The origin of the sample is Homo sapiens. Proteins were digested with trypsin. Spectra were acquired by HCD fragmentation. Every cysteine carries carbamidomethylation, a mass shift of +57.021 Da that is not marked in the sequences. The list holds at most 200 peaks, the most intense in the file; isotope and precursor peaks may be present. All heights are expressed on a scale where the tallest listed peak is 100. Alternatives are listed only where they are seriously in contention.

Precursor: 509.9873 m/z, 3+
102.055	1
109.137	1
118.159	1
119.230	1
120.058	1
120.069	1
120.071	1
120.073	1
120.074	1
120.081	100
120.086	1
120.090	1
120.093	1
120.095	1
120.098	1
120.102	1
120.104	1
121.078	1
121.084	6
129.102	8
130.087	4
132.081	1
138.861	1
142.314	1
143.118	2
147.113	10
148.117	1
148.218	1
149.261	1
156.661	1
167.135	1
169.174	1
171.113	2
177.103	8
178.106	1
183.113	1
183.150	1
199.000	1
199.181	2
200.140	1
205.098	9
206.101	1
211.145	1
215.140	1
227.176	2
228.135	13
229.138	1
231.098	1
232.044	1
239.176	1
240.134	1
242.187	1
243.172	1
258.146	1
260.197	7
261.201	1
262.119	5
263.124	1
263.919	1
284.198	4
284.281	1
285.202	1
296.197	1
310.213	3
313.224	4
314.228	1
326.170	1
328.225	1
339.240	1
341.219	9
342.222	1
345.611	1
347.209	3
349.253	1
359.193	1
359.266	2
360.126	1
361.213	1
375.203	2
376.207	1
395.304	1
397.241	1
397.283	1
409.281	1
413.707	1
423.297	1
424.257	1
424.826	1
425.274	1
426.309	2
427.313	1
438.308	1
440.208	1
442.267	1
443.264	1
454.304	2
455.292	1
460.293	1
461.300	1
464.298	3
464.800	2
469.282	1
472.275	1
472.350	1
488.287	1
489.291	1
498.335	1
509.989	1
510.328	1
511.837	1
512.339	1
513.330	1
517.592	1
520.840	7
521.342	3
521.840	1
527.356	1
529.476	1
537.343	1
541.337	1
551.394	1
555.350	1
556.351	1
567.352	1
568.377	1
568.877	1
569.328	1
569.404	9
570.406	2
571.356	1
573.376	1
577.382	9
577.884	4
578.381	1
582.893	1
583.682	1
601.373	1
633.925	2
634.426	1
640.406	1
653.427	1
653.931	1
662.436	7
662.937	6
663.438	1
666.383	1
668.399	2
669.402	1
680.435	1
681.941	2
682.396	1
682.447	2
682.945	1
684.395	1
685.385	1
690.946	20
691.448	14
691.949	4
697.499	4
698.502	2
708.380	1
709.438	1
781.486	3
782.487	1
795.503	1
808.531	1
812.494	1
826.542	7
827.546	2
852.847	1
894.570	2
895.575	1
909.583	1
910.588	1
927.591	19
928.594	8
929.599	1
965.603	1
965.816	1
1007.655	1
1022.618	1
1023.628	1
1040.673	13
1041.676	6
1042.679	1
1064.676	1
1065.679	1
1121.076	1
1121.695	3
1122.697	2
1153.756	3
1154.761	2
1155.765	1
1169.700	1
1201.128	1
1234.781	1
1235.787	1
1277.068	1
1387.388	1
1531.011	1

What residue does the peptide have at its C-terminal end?
Lysine (K).

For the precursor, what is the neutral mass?
(m/z − 1.00728) × 3 = 1526.940 Da.

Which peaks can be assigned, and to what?
ion	m/z
y1 +K	147.113
y2 +L	260.197
y3 +V	359.266
y4 +I	472.350
y5 +P	569.404
y6 +K	697.499
y6^2+	349.253
y7 +E	826.542
y8 +T	927.591
y8^2+	464.298
y9 +L	1040.673
y9^2+	520.840
y10 +L	1153.756
y10^2+	577.382
y11^2+ +L	633.925
y12^2+ +G	662.436
y13^2+ +G	690.946
b2 +FG	205.098
b3 +G	262.119
b4 +L	375.203
b5 +L	488.287
b6 +L	601.373
b11	1169.700
y1-18	129.102
y1-17	130.087
y2-18	242.187
y2-17	243.172
y7-18	808.531
y8-18	909.583
y8-18^2+	455.292
y9-18^2+	511.837
y10-18^2+	568.377
y12-18^2+	653.427
y13-18^2+	681.941
a2	177.103
a4	347.209
a5	460.293
a6	573.376
parent^3+	509.989
int(GL-28)	143.118
int(GL)	171.113
int(PI-28)	183.150
int(LL-28)	199.181
int(PI)	211.145
int(LT)	215.140
int(LL)	227.176
int(GGL)	228.135
int(TE)	231.098
int(EK-18)	240.134
int(EK)	258.146
int(GLL)	284.198
int(PIV)	310.213
int(LLT)	328.225
int(KPI)	339.240
int(GGLL)	341.219
int(TEK)	359.193
int(GLLL)	397.283
int(PIVL)	423.297
int(KPIV)	438.308
int(LTEK)	472.275
imm E	102.055
imm F	120.081
y1 isotope	148.117
a2 isotope	178.106
b2 isotope	206.101
int(GGL) isotope	229.138
y2 isotope	261.201
b3 isotope	263.124
int(GLL) isotope	285.202
int(GGLL) isotope	342.222
b4 isotope	376.207
a5 isotope	461.300
y8^2+ isotope	464.800
b5 isotope	489.291
parent^3+ isotope	510.328
y9-18^2+ isotope	512.339
y9^2+ isotope	521.342
y9^2+ 2nd isotope	521.840
y10-18^2+ isotope	568.877
y5 isotope	570.406
y10^2+ isotope	577.884
y10^2+ 2nd isotope	578.381
y11^2+ isotope	634.426
y12-18^2+ isotope	653.931
y12^2+ isotope	662.937
y12^2+ 2nd isotope	663.438
y13-18^2+ isotope	682.447
y13-18^2+ 2nd isotope	682.945
y13^2+ isotope	691.448
y13^2+ 2nd isotope	691.949
y6 isotope	698.502
y7 isotope	827.546
y8-18 isotope	910.588
y8 isotope	928.594
y8 2nd isotope	929.599
y9 isotope	1041.676
y9 2nd isotope	1042.679
y10 isotope	1154.761
y10 2nd isotope	1155.765

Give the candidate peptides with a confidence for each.
#1 FGGLLLTEKPIVLK	99%